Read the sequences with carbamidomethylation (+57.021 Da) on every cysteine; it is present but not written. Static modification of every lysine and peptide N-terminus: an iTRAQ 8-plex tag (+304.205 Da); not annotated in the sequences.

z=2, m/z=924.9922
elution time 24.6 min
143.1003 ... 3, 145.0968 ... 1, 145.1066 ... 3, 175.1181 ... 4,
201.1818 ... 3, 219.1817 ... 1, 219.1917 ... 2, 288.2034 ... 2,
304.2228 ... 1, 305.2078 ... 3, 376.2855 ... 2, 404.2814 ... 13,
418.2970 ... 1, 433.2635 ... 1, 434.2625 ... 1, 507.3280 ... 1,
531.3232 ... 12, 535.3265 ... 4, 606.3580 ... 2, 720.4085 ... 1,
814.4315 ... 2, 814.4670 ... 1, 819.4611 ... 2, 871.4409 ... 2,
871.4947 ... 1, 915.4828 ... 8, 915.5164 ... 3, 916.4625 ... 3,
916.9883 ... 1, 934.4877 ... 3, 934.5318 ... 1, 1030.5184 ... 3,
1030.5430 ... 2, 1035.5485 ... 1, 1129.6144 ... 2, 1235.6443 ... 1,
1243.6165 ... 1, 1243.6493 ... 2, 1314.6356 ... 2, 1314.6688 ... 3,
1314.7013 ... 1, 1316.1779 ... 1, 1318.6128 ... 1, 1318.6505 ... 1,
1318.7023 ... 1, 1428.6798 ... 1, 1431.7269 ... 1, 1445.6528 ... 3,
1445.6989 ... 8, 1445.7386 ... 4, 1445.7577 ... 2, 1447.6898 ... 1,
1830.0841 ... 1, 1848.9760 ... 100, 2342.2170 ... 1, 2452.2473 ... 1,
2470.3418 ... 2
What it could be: {"VMANVDTPADALTAR": "secure"}
Calculated monoisotopic mass: 1847.9718 Da | Mass error: -1.1 ppm | Backbone bonds with an ion: 9 of 14 | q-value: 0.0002 | Source protein: Pyruvate, phosphate dikinase (Ahy_B01g055796, A0A445AX60) | Measured neutral mass: 1847.970 Da
Identified fragments:
y1+: 175.1181
y5+: 531.3232
y8+: 814.4315
y9+: 915.4828
y10+: 1030.5184
y12+: 1243.6165
y13+: 1314.6688
y14+: 1445.6989
b1+: 404.2814
b2+: 535.3265
b3+: 606.3580
b4+: 720.4085
b5+: 819.4611
b6+: 934.4877
b7+: 1035.5485
b10+: 1318.6505
y14-NH3+: 1428.6798
a1+: 376.2855
a2+: 507.3280
prec-NH3++: 916.4625
prec+: 1848.9760

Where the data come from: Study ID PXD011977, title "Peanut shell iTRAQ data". Sample species: Arachis hypogaea. Conditions of this sample: run type: fraction series; material: shell; extract: high-pH reversed-phase peptide fraction; itraq channels: mixed treatment conditions. Proteins were digested with trypsin. Which instrument? TripleTOF 5600.